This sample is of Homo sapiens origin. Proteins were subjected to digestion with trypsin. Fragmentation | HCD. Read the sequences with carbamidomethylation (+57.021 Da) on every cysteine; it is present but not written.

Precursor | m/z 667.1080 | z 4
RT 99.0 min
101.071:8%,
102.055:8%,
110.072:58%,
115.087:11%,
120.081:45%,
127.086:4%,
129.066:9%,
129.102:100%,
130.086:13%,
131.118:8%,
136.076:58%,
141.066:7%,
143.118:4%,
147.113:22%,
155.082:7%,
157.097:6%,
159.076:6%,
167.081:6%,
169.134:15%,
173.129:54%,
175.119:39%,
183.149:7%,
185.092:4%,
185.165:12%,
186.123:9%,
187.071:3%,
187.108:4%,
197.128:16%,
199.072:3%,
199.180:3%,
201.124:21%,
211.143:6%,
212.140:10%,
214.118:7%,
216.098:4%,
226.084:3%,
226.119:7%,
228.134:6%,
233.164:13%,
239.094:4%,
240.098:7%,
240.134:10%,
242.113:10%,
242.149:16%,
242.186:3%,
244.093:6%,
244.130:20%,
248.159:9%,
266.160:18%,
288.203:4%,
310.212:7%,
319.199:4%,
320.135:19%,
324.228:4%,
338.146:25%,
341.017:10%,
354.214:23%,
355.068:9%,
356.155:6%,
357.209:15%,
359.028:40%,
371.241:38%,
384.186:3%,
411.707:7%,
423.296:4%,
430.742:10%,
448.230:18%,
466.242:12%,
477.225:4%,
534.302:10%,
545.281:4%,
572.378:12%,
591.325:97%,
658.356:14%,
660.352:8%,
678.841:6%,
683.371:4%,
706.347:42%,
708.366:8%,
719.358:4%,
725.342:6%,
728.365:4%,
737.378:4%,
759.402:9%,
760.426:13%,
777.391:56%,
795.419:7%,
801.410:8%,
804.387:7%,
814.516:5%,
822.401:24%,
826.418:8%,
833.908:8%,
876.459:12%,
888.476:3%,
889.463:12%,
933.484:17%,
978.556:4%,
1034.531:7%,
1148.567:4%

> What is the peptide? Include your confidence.
EAHKPPVFIEKLQNTGVADGYPVR
Estimated confidence: near certain

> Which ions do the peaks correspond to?
immonium Q at 101.071, a1 at 102.055, immonium H at 110.072, immonium F at 120.081, GV-CO internal at 129.102, immonium Y at 136.076, TG-H2O internal at 141.066, GV internal at 157.097, TG internal at 159.076, PV-CO internal at 169.134, y1 at 175.119, y3++ at 186.123, AD internal at 187.071, PV internal at 197.128, NT internal at 216.098, GVA internal at 228.134, LQ internal at 242.149, KL internal at 242.186, ADG internal at 244.093, HK internal at 266.160, b3-H2O at 320.135, b3 at 338.146, y3-NH3 at 354.214, y3 at 371.241, b4-H2O at 448.230, b4 at 466.242, y4 at 534.302, b5-H2O at 545.281, y5 at 591.325, b6 at 660.352, y6 at 706.347, b7 at 759.402, y7 at 777.391, y8 at 876.459, b8-H2O at 888.476, b8-NH3 at 889.463, y9 at 933.484, y10 at 1034.531, y11 at 1148.567

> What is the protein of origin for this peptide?
Palladin (PALLD, Q8WX93), residues 1229 to 1252.

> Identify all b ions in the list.
b3, b4, b6 and b7.

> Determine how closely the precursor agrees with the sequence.
The m/z calculates to 667.1079, so the error is +0.2 ppm.

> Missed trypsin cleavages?
n = 1; after K11.